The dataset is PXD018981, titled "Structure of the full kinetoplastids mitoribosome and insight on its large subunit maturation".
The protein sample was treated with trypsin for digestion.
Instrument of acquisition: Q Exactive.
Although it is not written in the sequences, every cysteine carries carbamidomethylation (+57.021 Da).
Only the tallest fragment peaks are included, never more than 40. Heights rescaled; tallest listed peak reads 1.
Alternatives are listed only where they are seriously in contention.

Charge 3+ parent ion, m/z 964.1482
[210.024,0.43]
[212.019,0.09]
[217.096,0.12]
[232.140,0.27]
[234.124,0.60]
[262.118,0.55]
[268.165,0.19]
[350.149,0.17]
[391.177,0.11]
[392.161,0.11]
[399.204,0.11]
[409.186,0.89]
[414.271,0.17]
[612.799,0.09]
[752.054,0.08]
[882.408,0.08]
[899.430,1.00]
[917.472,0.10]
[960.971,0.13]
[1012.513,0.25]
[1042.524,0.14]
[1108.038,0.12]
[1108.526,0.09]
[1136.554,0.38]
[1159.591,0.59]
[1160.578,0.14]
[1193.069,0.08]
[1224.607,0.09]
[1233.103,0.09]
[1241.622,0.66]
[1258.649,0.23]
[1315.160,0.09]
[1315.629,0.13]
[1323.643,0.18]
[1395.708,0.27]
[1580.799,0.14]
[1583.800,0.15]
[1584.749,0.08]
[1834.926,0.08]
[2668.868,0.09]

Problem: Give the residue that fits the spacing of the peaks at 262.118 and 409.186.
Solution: The spacing of 147.068 matches phenylalanine (F), whose residue mass is 147.068.

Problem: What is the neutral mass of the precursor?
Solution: 2889.423 Da, the result of (m/z minus 1.00728) times 3.

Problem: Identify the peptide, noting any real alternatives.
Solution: NFFPLGMYSGPVNAHVFLPNNNLDGR
Chance of being right: 0.90

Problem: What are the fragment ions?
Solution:
899.430: y8
409.186: b3
1241.622: y23 2+
234.124: a2
1159.591: y10
262.118: b2
1136.554: y21 2+
232.140: y2
1395.708: y12
1012.513: y9
1258.649: y11
268.165: internal-PLG
1042.524: y19 2+
1580.799: y14
960.971: y18 2+
1108.038: y20 2+
391.177: b3-H2O
399.204: internal-PLGM
392.161: b3-NH3
917.472: y17 2+
1233.103: y23-NH3 2+
1315.160: y24 2+
882.408: y8-NH3
1193.069: y22 2+

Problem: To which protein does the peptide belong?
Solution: Uncharacterized protein (C3747_313g18, A0A2V2V8G6, Trypanosoma cruzi), residues 19 to 44.

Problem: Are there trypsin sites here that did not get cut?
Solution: No, none.